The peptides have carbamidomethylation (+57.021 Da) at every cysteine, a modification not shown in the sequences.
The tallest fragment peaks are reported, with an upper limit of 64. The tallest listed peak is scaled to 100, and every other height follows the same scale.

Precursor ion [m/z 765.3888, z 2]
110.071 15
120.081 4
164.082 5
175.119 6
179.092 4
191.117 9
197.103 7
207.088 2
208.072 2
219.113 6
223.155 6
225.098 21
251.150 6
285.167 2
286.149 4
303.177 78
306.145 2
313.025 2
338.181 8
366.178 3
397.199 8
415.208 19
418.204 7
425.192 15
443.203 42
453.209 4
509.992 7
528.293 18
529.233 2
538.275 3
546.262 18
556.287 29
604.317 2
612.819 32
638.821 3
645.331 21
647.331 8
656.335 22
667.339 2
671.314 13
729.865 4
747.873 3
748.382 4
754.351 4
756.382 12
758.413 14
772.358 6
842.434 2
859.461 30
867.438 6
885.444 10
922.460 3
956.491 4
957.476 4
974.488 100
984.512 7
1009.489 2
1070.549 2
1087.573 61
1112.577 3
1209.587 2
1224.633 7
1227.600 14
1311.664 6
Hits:
1. AFSHIDTLVQDQR (0.99)
Modified residues: none; Formula: C66H104N20O22; Explained intensity: 93%; Protein: Zinc finger protein 211 (ZNF211, Q13398); Location: 237-249; Taxon: Homo sapiens; Measured neutral mass: 1528.763 Da
Matched peaks: y1 (175.119); y2 (303.177); y3 (418.204); y4 (546.262); y5 (645.331); y6 (758.413); y7 (859.461); y8 (974.488); y9 (1087.573); y10 (1224.633); y10^2+ (612.819); y11 (1311.664); y11^2+ (656.335); y12^2+ (729.865); b2 (219.113); b3 (306.145); b4 (443.203); b5 (556.287); b6 (671.314); b7 (772.358); b8 (885.444); b9 (984.512); b10 (1112.577); b11 (1227.600); y2-H2O (285.167); y2-NH3 (286.149); y4-NH3 (529.233); y7-NH3 (842.434); y9-NH3 (1070.549); y11-H2O^2+ (647.331); b4-H2O (425.192); b5-H2O (538.275); b7-H2O (754.351); b8-H2O (867.438); b11-H2O (1209.587); a2 (191.117); a4 (415.208); a5 (528.293); precursor-H2O^2+ (756.382); internal SH-CO (197.103); internal SH-H2O (207.088); internal HI-CO (223.155); internal SH (225.098); internal HI (251.150); internal SHI (338.181); internal HID (366.178); internal SHID (453.209); Imm-H (110.071); Imm-F (120.081)

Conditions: The analysed material came from Homo sapiens. Digestion: trypsin. Ions fragmented via HCD.